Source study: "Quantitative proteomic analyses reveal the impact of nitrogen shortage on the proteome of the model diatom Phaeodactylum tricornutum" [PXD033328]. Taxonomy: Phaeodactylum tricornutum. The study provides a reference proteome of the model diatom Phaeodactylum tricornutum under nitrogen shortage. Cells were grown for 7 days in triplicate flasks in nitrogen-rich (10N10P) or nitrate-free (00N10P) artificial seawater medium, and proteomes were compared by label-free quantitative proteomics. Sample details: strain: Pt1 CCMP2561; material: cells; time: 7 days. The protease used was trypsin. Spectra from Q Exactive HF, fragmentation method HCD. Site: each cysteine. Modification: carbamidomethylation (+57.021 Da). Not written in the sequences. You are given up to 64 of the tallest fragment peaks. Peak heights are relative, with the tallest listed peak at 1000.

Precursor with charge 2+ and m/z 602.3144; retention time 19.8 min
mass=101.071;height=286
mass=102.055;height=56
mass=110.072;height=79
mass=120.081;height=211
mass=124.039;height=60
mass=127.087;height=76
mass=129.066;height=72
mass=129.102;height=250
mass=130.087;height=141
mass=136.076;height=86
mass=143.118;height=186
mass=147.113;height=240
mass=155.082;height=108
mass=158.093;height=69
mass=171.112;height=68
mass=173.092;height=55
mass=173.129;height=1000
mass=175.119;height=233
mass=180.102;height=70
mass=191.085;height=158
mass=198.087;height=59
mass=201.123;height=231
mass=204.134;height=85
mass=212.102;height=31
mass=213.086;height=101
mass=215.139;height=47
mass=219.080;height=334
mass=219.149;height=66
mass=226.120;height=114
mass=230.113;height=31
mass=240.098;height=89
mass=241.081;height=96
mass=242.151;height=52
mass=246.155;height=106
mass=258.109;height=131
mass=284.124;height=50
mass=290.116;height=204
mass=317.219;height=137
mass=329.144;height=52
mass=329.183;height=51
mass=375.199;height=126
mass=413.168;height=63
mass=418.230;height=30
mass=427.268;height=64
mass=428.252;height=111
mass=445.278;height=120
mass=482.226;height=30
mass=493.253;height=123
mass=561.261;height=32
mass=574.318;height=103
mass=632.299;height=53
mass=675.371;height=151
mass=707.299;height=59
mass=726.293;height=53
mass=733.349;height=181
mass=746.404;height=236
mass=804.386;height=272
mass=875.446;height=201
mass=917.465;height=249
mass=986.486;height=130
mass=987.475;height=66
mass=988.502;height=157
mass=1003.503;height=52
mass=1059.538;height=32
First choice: SLQEATEQGIK
Posterior probability: 0.99
Also possible: nothing close
Elemental formula: C50H86N14O20
Calculated monoisotopic mass: 1202.6143 Da
Matched intensity: 45%
Bond coverage: 8 of 10
Protein's organism: Phaeodactylum tricornutum
Order taken from the database: S1-L2, G9-I10
Peaks accounted for:
mass=101.071;height=286 "imm Q"
mass=102.055;height=56 "imm E"
mass=110.072;height=79 "unassigned"
mass=120.081;height=211 "unassigned"
mass=124.039;height=60 "unassigned"
mass=127.087;height=76 "unassigned"
mass=129.066;height=72 "unassigned"
mass=129.102;height=250 "y(1)-H2O+"
mass=130.087;height=141 "y(1)-NH3+"
mass=136.076;height=86 "unassigned"
mass=143.118;height=186 "unassigned"
mass=147.113;height=240 "y(1)+"
mass=155.082;height=108 "unassigned"
mass=158.093;height=69 "unassigned"
mass=171.112;height=68 "unassigned"
mass=173.092;height=55 "unassigned"
mass=173.129;height=1000 "a(2)+"
mass=175.119;height=233 "unassigned"
mass=180.102;height=70 "unassigned"
mass=191.085;height=158 "unassigned"
mass=198.087;height=59 "unassigned"
mass=201.123;height=231 "b(2)+"
mass=204.134;height=85 "unassigned"
mass=212.102;height=31 "unassigned"
mass=213.086;height=101 "unassigned"
mass=215.139;height=47 "unassigned"
mass=219.080;height=334 "unassigned"
mass=219.149;height=66 "unassigned"
mass=226.120;height=114 "unassigned"
mass=230.113;height=31 "unassigned"
mass=240.098;height=89 "unassigned"
mass=241.081;height=96 "unassigned"
mass=242.151;height=52 "unassigned"
mass=246.155;height=106 "unassigned"
mass=258.109;height=131 "unassigned"
mass=284.124;height=50 "unassigned"
mass=290.116;height=204 "unassigned"
mass=317.219;height=137 "y(3)+"
mass=329.144;height=52 "internal-QEA"
mass=329.183;height=51 "b(3)+"
mass=375.199;height=126 "unassigned"
mass=413.168;height=63 "unassigned"
mass=418.230;height=30 "unassigned"
mass=427.268;height=64 "y(4)-H2O+"
mass=428.252;height=111 "y(4)-NH3+"
mass=445.278;height=120 "y(4)+"
mass=482.226;height=30 "unassigned"
mass=493.253;height=123 "y(9)-H2O++"
mass=561.261;height=32 "unassigned"
mass=574.318;height=103 "y(5)+"
mass=632.299;height=53 "unassigned"
mass=675.371;height=151 "y(6)+"
mass=707.299;height=59 "unassigned"
mass=726.293;height=53 "unassigned"
mass=733.349;height=181 "unassigned"
mass=746.404;height=236 "y(7)+"
mass=804.386;height=272 "unassigned"
mass=875.446;height=201 "y(8)+"
mass=917.465;height=249 "unassigned"
mass=986.486;height=130 "y(9)-NH3+"
mass=987.475;height=66 "unassigned"
mass=988.502;height=157 "unassigned"
mass=1003.503;height=52 "y(9)+"
mass=1059.538;height=32 "unassigned"